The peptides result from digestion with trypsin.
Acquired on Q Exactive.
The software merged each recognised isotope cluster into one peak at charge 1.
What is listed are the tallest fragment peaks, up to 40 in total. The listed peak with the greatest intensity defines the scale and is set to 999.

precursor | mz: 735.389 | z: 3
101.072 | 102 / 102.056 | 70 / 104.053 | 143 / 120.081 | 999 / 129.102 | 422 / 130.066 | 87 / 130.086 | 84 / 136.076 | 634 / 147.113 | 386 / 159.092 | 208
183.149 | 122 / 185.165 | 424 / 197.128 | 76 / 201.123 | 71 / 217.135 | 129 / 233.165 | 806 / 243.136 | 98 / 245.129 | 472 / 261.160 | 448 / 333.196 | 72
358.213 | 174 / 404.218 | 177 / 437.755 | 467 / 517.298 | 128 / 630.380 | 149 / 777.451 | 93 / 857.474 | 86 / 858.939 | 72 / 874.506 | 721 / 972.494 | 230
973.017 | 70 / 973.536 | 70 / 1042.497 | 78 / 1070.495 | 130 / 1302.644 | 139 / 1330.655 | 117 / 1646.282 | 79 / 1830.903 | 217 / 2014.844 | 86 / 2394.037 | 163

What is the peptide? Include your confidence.
LFINNDRWDGVPFIIEAGK
Assignment confidence: secure, 99%

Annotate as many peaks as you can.
immonium F 120.081, a2 233.165, y8 874.506, internal PF 245.129, y8^2 437.755, b2 261.160, y1-H2O 129.102, y1 147.113, y17^2 972.494, y16 1830.903, immonium W 159.092, y4 404.218, internal PFI 358.213, y6 630.380, internal PF-CO 217.135, y5 517.298, b11 1330.655, internal IE 243.136, y7 777.451, y8-NH3 857.474, y1-NH3 130.086, internal VP 197.128, y15^2 858.939, immonium E 102.056

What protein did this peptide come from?
Glucose-6-phosphate 1-dehydrogenase (Tb10.70.5200, Q38BZ6), residues 385 to 403.

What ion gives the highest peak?
Assignment for m/z 120.081: immonium F, i.e. the immonium ion of phenylalanine.

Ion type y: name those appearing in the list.
y1, y4, y5, y6, y7, y8, y15, y16 and y17.